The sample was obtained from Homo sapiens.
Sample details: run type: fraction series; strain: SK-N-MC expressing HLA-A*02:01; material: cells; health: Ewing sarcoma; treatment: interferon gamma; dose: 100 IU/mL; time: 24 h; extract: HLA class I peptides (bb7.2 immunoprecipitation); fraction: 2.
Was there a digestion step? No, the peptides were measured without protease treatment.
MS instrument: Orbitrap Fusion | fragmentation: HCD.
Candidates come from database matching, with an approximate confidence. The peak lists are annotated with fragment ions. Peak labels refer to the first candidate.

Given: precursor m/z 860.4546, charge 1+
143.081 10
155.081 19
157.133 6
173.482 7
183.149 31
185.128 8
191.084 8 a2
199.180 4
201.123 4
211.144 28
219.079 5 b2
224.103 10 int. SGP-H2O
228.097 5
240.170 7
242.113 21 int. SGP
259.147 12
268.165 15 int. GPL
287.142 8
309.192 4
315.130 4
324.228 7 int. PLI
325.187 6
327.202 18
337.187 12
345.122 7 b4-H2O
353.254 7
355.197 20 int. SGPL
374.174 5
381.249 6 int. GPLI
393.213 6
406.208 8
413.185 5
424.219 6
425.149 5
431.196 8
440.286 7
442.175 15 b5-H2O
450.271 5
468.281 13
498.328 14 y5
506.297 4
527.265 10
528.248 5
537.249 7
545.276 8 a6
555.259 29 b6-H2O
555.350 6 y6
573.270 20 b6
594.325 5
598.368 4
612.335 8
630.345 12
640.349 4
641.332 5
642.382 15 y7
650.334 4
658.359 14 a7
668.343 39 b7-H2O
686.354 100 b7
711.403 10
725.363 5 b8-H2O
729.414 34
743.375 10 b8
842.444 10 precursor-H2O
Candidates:
* SMSGPLIGV | 0.99
Modified residues: none
Elemental formula: C37H65N9O12S
Monoisotopic mass: 859.4473 Da
Precursor mass error: -0.0 ppm
Share of listed intensity explained: 50%
Bonds covered: 6 of 8
From protein: Unhealthy ribosome biogenesis protein 2 homolog (URB2, Q14146)
Measured neutral mass: 859.447 Da
Residues whose order the peaks leave open: S1-M2, P5-L6